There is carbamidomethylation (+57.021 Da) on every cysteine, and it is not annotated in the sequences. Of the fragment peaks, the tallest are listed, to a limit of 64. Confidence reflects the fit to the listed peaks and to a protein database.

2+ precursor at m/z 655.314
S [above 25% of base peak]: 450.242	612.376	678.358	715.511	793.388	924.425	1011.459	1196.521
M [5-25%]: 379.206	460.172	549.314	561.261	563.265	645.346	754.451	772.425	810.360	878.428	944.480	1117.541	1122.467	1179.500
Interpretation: IGQSMDEVAFGR - secure
PTMs: none | Theoretical neutral mass: 1308.6132 Da | Intensity explained: 69% | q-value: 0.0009 | Observed mass: 1308.613 Da | Residues whose order the peaks leave open: G2-Q3, F10-R12
Peak labels: 379.206: y3; 450.242: y4; 549.314: y5; 561.261: y10-18^2+; 678.358: y6; 793.388: y7; 924.425: y8; 1011.459: y9; 1122.467: y10-17; 1179.500: y11-17; 1196.521: y11

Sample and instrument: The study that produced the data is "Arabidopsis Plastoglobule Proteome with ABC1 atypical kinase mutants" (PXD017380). The biological material was derived from Arabidopsis thaliana. The proteins were cleaved with trypsin. The spectra were recorded on Q Exactive.